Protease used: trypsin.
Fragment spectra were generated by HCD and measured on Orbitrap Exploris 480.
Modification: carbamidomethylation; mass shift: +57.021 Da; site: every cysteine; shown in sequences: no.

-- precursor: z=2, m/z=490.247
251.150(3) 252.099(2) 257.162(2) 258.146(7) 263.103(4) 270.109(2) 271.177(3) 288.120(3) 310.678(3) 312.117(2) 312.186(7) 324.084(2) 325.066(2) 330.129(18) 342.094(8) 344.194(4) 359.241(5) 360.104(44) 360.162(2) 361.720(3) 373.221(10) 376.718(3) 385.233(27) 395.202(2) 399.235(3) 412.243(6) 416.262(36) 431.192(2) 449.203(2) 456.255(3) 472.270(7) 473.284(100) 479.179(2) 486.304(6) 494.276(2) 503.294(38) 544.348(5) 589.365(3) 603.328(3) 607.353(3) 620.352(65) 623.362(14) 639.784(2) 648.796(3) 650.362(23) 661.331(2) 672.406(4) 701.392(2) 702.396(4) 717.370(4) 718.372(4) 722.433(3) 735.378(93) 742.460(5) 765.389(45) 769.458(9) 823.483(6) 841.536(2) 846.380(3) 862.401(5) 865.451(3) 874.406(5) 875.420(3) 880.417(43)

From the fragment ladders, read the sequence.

For the precursor at m/z 490.247 in charge state 2+, the neutral mass is 978.479 Da.

y-ion ladder, read starting at the C-terminus, from H2O plus a proton (19.018):
y ion 359.241: +340.223 = residues not identified by this step
y ion 416.262: +57.021 = G
y ion 503.294: +87.032 = S
y ion 650.362: +147.068 = F
y ion 765.389: +115.027 = D
y ion 880.417: +115.028 = D
Whole peptide (MH+) minus the last y ion: 99.07 = V

These steps get as far as VDDFSG<gap 340.223>, leaving the gaps open.

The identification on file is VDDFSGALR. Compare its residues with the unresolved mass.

The gap of 340.223 is ALR, calculated 340.222.
Total: 978.477 Da calculated, 978.479 Da from the precursor.

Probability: 99%
Annotation:
765.39  y_7
880.42  y_8
503.29  y_5
416.26  y_4
650.36  y_6
330.13  b_3
359.24  y_3
862.40  y_8-H2O
271.18  y_2-NH3
399.24  y_4-NH3
312.12  b_3-H2O
Looks chimeric with: DEDFGGLAR (2+, m/z 490.23): b_3 360.10, y_5 473.28, y_6 620.35, y_7 735.38